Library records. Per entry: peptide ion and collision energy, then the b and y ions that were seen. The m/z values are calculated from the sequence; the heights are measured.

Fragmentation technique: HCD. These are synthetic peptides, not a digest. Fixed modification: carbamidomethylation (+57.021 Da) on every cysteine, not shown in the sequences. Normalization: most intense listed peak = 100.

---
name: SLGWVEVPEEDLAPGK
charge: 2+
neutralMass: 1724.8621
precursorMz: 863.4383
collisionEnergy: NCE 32
mz: [147.113, 201.123, 204.134, 258.145, 301.187, 372.224, 444.224, 478.240, 485.308, 543.293, 600.335, 672.335, 729.378, 955.473, 1054.542, 1183.584, 1282.652]
intensity: [5, 19, 9, 10, 76, 24, 21, 5, 4, 12, 6, 10, 4, 100, 24, 33, 29]
ion: ["y1", "b2", "y2", "b3", "y3", "y4", "b4", "y9^2", "y5", "b5", "y6", "b6", "y7", "y9", "y10", "y11", "y12"]

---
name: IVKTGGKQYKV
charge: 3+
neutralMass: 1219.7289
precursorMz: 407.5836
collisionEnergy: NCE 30
mz: [118.086, 213.160, 246.181, 390.224, 409.245, 440.748, 488.285, 504.795, 537.303, 552.332, 554.330, 665.398, 684.440, 722.420, 779.441, 880.489]
intensity: [15, 19, 19, 3, 9, 19, 3, 100, 8, 3, 54, 2, 2, 3, 22, 55]
ion: ["y1", "b2", "y2", "y7^2", "y3", "y8^2", "b9^2", "y9^2", "y4", "b10^2", "y10^2", "y5", "b7", "y6", "y7", "y8"]

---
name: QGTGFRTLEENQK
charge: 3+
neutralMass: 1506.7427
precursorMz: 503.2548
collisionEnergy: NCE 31
mz: [147.113, 186.087, 195.111, 275.171, 324.153, 344.156, 389.214, 509.270, 518.257, 582.804, 611.315, 617.297, 647.299, 661.839, 681.326, 690.349, 760.384, 861.431]
intensity: [42, 6, 1, 9, 1, 4, 21, 35, 34, 51, 100, 10, 54, 36, 15, 41, 8, 6]
ion: ["y1", "b2", "y3^2", "y2", "y5^2", "b4", "y3", "y8^2", "y4", "y9^2", "y10^2", "b11^2", "y5", "y11^2", "b12^2", "y12^2", "y6", "y7"]

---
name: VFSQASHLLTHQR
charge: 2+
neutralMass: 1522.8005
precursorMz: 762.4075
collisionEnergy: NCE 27
mz: [175.119, 247.144, 303.178, 440.236, 496.275, 531.794, 541.284, 595.823, 639.339, 654.368, 712.873, 757.363, 767.452, 870.447, 904.511, 991.543, 1062.580, 1277.671, 1349.696]
intensity: [17, 20, 21, 28, 18, 26, 44, 18, 100, 40, 46, 29, 35, 24, 33, 61, 23, 21, 15]
ion: ["y1", "b2", "y2", "y3", "y8^2", "y9^2", "y4", "y10^2", "y11^2", "y5", "y12^2", "b7", "y6", "b8", "y7", "y8", "y9", "y11", "b12"]

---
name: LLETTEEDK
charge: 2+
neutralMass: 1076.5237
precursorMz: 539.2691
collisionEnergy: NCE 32
mz: [147.113, 227.175, 262.140, 356.218, 391.182, 520.225, 621.273, 722.320, 851.363, 931.425, 964.447]
intensity: [27, 35, 13, 4, 6, 6, 9, 37, 100, 5, 26]
ion: ["y1", "b2", "y2", "b3", "y3", "y4", "y5", "y6", "y7", "b8", "y8"]

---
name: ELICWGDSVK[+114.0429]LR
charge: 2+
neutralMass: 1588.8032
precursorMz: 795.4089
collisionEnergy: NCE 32
mz: [175.119, 243.134, 288.203, 356.218, 530.341, 617.803, 674.346, 716.441, 831.468, 888.490, 1074.569, 1234.600, 1347.684]
intensity: [16, 41, 7, 10, 10, 14, 9, 31, 16, 100, 81, 66, 18]
ion: ["y1", "b2", "y2", "b3", "y3", "y9^2", "y10^2", "y5", "y6", "y7", "y8", "y9", "y10"]

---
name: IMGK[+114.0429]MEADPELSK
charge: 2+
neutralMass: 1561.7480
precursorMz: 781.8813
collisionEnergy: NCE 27
mz: [147.113, 234.145, 245.132, 302.153, 347.229, 544.291, 573.324, 631.308, 659.819, 675.332, 688.351, 725.339, 759.388, 804.374, 875.411, 888.431, 990.438, 1019.471, 1216.534, 1261.609, 1318.631, 1329.618]
intensity: [8, 28, 10, 4, 13, 20, 100, 23, 52, 17, 13, 37, 26, 11, 4, 40, 29, 92, 6, 5, 36, 7]
ion: ["y1", "y2", "b2", "b3", "y3", "b4", "y5", "y10^2", "y11^2", "b5", "y6", "y12^2", "y7", "b6", "b7", "y8", "b8", "y9", "b10", "y10", "y11", "b11"]

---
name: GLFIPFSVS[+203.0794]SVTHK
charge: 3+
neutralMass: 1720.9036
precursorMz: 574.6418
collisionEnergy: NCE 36
mz: [147.113, 171.113, 284.172, 318.181, 385.219, 431.219, 484.288, 571.320, 960.500]
intensity: [17, 45, 20, 100, 29, 9, 7, 19, 20]
ion: ["y1", "b2", "y2", "b3", "y3", "y6^2", "y4", "y5", "y7"]

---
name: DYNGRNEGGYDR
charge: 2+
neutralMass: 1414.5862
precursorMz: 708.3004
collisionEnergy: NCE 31
mz: [175.119, 279.098, 290.146, 393.140, 510.231, 512.234, 567.252, 569.255, 606.263, 650.787, 696.295, 720.306, 810.338, 849.349, 963.391, 1126.455, 1241.482]
intensity: [37, 5, 2, 2, 1, 3, 16, 3, 3, 100, 3, 1, 9, 9, 4, 6, 23]
ion: ["y1", "b2", "y2", "b3", "y4", "y9^2", "y5", "y10^2", "b5", "y11^2", "y6", "b6", "y7", "b7", "b9", "b10", "b11"]

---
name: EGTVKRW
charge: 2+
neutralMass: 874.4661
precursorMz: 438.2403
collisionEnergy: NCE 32
mz: [187.071, 205.097, 288.119, 294.684, 336.195, 345.208, 361.198, 373.719, 489.293, 588.362, 671.383, 689.409, 746.431]
intensity: [7, 6, 7, 16, 78, 23, 31, 29, 100, 53, 14, 28, 16]
ion: ["b2", "y1", "b3", "y4^2", "b6^2", "y5^2", "y2", "y6^2", "y3", "y4", "b6", "y5", "y6"]

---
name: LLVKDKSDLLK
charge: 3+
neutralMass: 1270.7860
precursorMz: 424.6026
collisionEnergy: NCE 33
mz: [147.113, 227.175, 260.197, 352.221, 373.281, 409.735, 450.263, 473.782, 488.308, 506.806, 523.316, 569.366, 575.340, 579.858, 703.435, 818.462, 899.520, 946.557, 1012.604, 1045.625]
intensity: [97, 33, 35, 4, 22, 6, 7, 100, 10, 3, 66, 5, 33, 39, 32, 93, 26, 43, 6, 3]
ion: ["y1", "b2", "y2", "y6^2", "y3", "y7^2", "b8^2", "y8^2", "y4", "b9^2", "y9^2", "b5", "y5", "y10^2", "y6", "y7", "b8", "y8", "b9", "y9"]

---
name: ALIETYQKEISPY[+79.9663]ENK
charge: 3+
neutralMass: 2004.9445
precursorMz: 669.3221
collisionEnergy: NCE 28
mz: [147.113, 185.128, 261.156, 298.213, 365.644, 390.198, 409.160, 427.255, 528.303, 538.785, 594.271, 633.228, 638.843, 730.281, 739.832, 790.356, 817.313, 854.877, 911.419, 930.397, 1059.439, 1076.562, 1187.534, 1189.646]
intensity: [8, 85, 16, 21, 42, 3, 33, 6, 2, 7, 15, 7, 2, 97, 28, 70, 98, 59, 100, 21, 12, 29, 11, 7]
ion: ["y1", "b2", "y2", "b3", "y5^2", "y3", "y6^2", "b4", "b5", "b9^2", "y9^2", "y4", "b11^2", "y5", "y11^2", "y12^2", "y6", "y13^2", "y14^2", "y7", "y8", "b9", "y9", "b10"]

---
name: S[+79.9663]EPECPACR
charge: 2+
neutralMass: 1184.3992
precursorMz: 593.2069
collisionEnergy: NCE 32
mz: [175.119, 332.139, 335.150, 406.187, 445.186, 503.239, 663.270, 792.313, 889.365]
intensity: [6, 3, 3, 2, 100, 39, 37, 29, 33]
ion: ["y1", "y5^2", "y2", "y3", "y7^2", "y4", "y5", "y6", "y7"]